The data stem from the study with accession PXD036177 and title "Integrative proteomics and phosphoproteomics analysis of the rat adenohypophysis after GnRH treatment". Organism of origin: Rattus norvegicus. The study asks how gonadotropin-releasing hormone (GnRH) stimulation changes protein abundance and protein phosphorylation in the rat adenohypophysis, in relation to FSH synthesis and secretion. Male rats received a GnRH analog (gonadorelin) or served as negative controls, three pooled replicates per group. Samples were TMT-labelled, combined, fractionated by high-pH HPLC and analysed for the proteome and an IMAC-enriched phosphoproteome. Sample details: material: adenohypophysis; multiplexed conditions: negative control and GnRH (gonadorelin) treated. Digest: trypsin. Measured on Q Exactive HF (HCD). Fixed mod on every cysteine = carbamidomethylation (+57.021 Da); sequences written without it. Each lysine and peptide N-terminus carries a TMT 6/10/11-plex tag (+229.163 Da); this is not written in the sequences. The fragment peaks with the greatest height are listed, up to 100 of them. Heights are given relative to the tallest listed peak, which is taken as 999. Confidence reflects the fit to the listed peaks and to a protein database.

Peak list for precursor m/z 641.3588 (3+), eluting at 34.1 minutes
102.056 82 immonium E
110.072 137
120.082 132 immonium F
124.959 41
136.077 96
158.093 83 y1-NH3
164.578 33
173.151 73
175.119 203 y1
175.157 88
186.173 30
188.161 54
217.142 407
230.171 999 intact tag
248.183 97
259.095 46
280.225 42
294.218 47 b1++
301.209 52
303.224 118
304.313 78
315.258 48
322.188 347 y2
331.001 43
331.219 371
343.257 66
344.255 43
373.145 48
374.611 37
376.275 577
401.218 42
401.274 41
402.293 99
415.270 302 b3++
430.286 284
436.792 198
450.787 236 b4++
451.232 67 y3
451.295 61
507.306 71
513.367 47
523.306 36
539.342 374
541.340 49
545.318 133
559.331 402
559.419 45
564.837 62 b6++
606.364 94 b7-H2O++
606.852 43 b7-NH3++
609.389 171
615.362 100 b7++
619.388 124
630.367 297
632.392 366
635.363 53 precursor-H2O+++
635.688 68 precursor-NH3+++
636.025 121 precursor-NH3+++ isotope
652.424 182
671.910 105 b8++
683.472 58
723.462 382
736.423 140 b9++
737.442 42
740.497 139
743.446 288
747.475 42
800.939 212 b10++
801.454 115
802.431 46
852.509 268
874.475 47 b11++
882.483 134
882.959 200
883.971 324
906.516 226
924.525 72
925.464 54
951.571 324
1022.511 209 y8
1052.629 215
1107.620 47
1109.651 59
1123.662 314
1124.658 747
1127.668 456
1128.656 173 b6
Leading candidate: KQNAPMTLEEFR (confidence 99%)
PTMs: only the fixed ones
Monoisotopic mass: 1921.0497 Da
Explained intensity: 28%
Cleavages seen: 9 of 11
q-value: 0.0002
Protein match: Golgi brefeldin A resistant guanine nucleotide exchange factor 1 (Gbf1, F1M8X9)
Location: 845-856
Protein's organism: Rattus norvegicus
Residues whose order the peaks leave open: Q2-N3, P5-M6
Apparently also in the isolation window: TVEALYK/2 at m/z 641.40, with y1 = 376.275 | b2 = 430.286 | y2 = 539.342 | b3 = 559.331 | b4 = 630.367 | y3 = 652.424 | y4 = 723.462 | y5 = 852.509 | b6 = 906.516 | y6 = 951.571